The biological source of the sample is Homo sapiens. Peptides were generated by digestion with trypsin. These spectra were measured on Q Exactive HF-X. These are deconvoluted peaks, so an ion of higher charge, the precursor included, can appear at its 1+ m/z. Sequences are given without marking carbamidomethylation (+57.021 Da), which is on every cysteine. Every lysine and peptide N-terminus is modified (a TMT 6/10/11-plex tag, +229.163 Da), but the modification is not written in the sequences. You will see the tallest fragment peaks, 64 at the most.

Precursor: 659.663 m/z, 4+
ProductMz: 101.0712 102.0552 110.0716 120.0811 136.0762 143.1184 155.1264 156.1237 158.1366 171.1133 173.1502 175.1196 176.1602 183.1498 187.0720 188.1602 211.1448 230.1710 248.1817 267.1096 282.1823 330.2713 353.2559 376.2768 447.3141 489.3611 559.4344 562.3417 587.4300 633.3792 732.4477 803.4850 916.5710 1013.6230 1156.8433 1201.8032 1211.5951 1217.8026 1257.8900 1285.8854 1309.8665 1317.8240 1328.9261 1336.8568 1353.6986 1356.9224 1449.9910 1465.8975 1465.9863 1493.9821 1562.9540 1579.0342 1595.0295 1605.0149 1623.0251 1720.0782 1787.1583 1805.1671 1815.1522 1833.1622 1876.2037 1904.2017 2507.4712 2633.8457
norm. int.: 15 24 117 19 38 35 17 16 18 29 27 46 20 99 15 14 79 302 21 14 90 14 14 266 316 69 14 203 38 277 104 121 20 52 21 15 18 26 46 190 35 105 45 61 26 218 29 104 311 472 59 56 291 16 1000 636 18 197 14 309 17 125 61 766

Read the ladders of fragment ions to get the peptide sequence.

The precursor ion (m/z 659.663, charge 4+) has a neutral mass of 2634.623 Da.

y series | from C-terminus | start H2O + H+ (19.018):
y1 376.2768: +357.2590 = K(+229.16)
y2 447.3141: +71.0373 = A
y3 562.3417: +115.0276 = D
y4 633.3792: +71.0375 = A
y5 732.4477: +99.0685 = V
y6 803.4850: +71.0373 = A
y7 916.5710: +113.0860 = L/I
y8 1013.6230: +97.0520 = P
Step from the last y ion to MH+: 1622.01 = a stretch that the mass alone does not identify

b ions, from the N-terminus, starting at a proton (1.007):
b1 587.4300: +586.4227 = K(+229.16) with the terminal +229.16
b(n) 1156.8433: +569.4133 = a stretch that the mass alone does not identify
b(n) 1285.8854: +129.0421 = E
b(n) 1356.9224: +71.0370 = A
b(n) 1493.9821: +137.0597 = H
b(n) 1623.0251: +129.0430 = E
b(n) 1720.0782: +97.0531 = P
b(n) 1833.1622: +113.0840 = L/I
b(n) 1904.2017: +71.0395 = A

Sequence with mass gaps: K<gap 569.4133>EAHEPLAVADAK. Any L could be I.

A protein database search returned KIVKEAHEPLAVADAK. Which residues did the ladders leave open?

IVK[TMT6plex] accounts for the 569.4133 gap (calc. 569.410).
Its calculated mass is 2634.624 Da, and the precursor gives 2634.623.

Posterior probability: 99%
Fragment matches:
102.0552 imm. E
110.0716 imm. H
143.1184 int. AV-CO
171.1133 int. AV
183.1498 int. PL-CO
187.0720 int. AD
211.1448 int. PL
230.1710 tag ion
267.1096 int. HE
282.1823 int. PLA
376.2768 y1
447.3141 y2
559.4344 a1
562.3417 y3
587.4300 b1
633.3792 y4
732.4477 y5
803.4850 y6
916.5710 y7
1013.6230 y8
1156.8433 b4
1257.8900 a5
1285.8854 b5
1328.9261 a6
1356.9224 b6
1465.9863 a7
1493.9821 b7
1595.0295 a8
1605.0149 b8-H2O
1623.0251 b8
1720.0782 b9
1805.1671 a10
1815.1522 b10-H2O
1833.1622 b10
1876.2037 a11
1904.2017 b11